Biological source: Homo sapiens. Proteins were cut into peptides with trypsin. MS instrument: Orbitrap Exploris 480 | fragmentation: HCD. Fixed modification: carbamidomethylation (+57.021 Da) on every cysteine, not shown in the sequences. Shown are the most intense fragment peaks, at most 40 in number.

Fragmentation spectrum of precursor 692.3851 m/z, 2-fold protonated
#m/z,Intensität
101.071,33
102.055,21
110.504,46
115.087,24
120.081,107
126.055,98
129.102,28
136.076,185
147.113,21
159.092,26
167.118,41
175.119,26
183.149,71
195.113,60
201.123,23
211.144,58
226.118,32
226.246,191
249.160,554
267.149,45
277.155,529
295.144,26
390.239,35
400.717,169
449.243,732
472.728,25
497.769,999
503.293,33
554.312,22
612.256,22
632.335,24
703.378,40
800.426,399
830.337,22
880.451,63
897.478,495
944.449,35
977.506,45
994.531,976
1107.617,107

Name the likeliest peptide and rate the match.
YILPPPAEQLSR (99%)

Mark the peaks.
y1 at 175.119; y4 at 503.293; y5 at 632.335; y6 at 703.378; y7 at 800.426; y7^2 at 400.717; y8 at 897.478; y8^2 at 449.243; y9 at 994.531; y9^2 at 497.769; y10 at 1107.617; y10^2 at 554.312; b2 at 277.155; b3 at 390.239; y8-17 at 880.451; y9-17 at 977.506; a2 at 249.160; internal PP-28 at 167.118; internal LP-28 at 183.149; internal PP at 195.113; internal LS at 201.123; internal LP at 211.144; immonium Q at 101.071; immonium E at 102.055; immonium Y at 136.076